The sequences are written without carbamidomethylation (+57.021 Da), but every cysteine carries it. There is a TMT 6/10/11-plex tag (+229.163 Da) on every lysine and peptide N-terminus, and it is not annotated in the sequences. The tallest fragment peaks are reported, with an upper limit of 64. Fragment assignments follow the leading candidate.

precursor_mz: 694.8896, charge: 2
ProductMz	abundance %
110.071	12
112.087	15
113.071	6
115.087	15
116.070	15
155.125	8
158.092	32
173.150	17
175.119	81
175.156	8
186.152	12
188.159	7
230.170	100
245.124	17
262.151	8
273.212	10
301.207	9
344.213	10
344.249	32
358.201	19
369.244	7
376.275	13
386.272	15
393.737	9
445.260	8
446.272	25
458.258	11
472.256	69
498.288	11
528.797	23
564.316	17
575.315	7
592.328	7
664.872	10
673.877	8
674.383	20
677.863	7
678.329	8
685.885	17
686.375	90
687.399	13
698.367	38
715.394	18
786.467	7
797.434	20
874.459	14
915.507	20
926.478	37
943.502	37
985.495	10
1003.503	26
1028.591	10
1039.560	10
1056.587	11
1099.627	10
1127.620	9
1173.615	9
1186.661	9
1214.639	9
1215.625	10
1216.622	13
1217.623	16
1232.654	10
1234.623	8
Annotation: y1 +R at 175.119, y2 +S at 262.151, y4 +LA at 446.272, y5 +E at 575.315, y6 +V at 674.383, y8 +AE at 874.459, y9 +Q[Deamidated] at 1003.503, b1 +R at 386.272, b4 +Q[Deamidated]AE at 715.394, b6 +VE at 943.502, b6++ at 472.256, b7 +L at 1056.587, b7++ at 528.797, b8 +A at 1127.620, b8++ at 564.316, y1-NH3 at 158.092, y2-NH3 at 245.124, y9-H2O at 985.495, b2-NH3 at 498.288, b4-NH3 at 698.367, b5-NH3 at 797.434, b6-NH3 at 926.478, b7-NH3 at 1039.560, a4 at 687.399, a6 at 915.507, a7 at 1028.591, a8 at 1099.627, p-H2O++ at 685.885, p-NH3++ at 686.375, Imm-R-NH3 at 112.087, cleaved tag at 230.170
Sequence: RQ[Deamidated]AEVELASR
Conf.: 0.99
Chemical formula: C55[13C]4H102N17[15N]O20; Calculated mass: 1387.7622 Da; Mass error: +1.7 ppm; Explained intensity: 70%; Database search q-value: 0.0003; Source protein: Plectin (PLEC, Q15149); Position in protein: 1648-1657; Taxon: Homo sapiens; Neutral mass: 1387.765 Da; Residues whose order the peaks leave open: A3-E4

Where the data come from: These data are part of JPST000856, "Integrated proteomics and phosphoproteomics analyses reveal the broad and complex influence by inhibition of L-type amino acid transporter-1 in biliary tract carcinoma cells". Sample origin: Homo sapiens. Sample details: strain: HuCCT1; material: biliary tract cancer cells; extract: whole proteome. Proteolysis: trypsin. Recorded on Q Exactive.